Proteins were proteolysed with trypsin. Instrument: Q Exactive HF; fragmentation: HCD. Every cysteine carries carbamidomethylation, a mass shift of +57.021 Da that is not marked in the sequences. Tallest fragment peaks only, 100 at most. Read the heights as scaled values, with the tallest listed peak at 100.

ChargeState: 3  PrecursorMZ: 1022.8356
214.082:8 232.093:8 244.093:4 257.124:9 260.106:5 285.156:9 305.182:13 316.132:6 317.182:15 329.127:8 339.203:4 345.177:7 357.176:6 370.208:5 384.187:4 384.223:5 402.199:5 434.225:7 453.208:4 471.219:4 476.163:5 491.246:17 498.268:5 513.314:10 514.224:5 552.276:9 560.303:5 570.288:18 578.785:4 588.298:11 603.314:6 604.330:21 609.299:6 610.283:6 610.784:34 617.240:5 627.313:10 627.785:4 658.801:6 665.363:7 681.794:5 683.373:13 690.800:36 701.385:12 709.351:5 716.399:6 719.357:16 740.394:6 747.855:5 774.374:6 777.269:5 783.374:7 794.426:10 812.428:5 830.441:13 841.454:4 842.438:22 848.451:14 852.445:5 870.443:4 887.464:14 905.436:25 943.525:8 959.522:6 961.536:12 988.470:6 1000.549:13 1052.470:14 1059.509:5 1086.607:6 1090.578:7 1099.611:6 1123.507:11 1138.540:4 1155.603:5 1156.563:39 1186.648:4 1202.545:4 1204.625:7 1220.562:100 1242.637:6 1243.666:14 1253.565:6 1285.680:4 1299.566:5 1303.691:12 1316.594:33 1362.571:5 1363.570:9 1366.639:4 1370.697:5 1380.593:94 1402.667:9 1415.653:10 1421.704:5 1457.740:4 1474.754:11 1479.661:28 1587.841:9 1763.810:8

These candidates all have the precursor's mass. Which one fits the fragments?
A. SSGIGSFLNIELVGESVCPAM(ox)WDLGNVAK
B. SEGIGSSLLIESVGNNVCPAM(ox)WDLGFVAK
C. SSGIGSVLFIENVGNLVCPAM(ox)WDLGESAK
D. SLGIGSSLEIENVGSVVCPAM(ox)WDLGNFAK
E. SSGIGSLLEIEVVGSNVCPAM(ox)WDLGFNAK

Answer: C

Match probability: 0.99
Peaks accounted for: 305.182 = y3+, 434.225 = y4+, 491.246 = y5+, 604.330 = y6+, 719.357 = y7+, 905.436 = y8+, 1052.470 = y9+, 1123.507 = y10+, 1220.562 = y11+, 610.784 = y11++, 1380.593 = y12+, 690.800 = y12++, 1479.661 = y13+, 1763.810 = y16+, 232.093 = b3+, 345.177 = b4+, 402.199 = b5+, 588.298 = b7+, 701.385 = b8+, 848.451 = b9+, 961.536 = b10+, 1090.578 = b11+, 1204.625 = b12+, 1303.691 = b13+, 1474.754 = b15+, 1587.841 = b16+, 988.470 = y9-CH4SO+, 1059.509 = y10-CH4SO+, 1156.563 = y11-CH4SO+, 1202.545 = y11-H2O+, 578.785 = y11-CH4SO++, 1316.594 = y12-CH4SO+, 1362.571 = y12-H2O+, 1363.570 = y12-NH3+, 658.801 = y12-CH4SO++, 681.794 = y12-H2O++, 214.082 = b3-H2O+, 384.187 = b5-H2O+, 471.219 = b6-H2O+, 570.288 = b7-H2O+, 683.373 = b8-H2O+, 830.441 = b9-H2O+, 943.525 = b10-H2O+, 1285.680 = b13-H2O+, 1457.740 = b15-NH3+, 317.182 = a4+, 560.303 = a7+, 244.093 = internal EN, 260.106 = internal VC, 285.156 = internal GNL, 316.132 = internal PAM(ox), 329.127 = internal CPA, 357.176 = internal IEN, 384.223 = internal VGNL, 476.163 = internal CPAM(ox), 617.240 = internal PAM(ox)WD